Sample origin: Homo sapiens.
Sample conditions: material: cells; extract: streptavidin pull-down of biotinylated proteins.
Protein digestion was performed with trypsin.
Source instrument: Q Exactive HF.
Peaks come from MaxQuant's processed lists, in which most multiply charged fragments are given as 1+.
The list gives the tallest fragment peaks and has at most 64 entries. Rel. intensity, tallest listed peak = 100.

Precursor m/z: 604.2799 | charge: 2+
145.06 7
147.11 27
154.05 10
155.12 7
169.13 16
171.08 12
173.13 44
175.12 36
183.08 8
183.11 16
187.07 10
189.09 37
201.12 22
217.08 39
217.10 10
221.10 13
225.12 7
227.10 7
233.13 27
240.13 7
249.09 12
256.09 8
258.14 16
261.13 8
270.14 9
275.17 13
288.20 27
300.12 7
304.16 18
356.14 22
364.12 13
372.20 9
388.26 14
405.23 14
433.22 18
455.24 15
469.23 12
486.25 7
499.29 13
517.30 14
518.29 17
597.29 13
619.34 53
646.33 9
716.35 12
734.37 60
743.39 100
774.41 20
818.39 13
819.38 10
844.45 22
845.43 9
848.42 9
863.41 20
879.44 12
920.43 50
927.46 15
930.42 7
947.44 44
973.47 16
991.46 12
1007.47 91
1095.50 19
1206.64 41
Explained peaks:
147.11 y1
189.09 a2
217.08 b2
258.14 y2-NH3
275.17 y2
300.12 b3-CH4SO
356.14 internal PEE
364.12 b3
372.20 y6++
388.26 y3
469.23 internal PEEL
499.29 y4-H2O
517.30 y4
597.29 internal PEELQ
646.33 y5
743.39 y6
844.45 y7
973.47 y8-H2O
991.46 y8
Call: SEM(ox)TPEELQK
Estimated confidence: 99%
Formula: C49H82N12O21S; Calculated monoisotopic mass: 1206.5438 Da; Error: +1.2 ppm; Cleavages seen: 8 of 9; Species: Homo sapiens; Order not fixed by the main ion series: S1-E2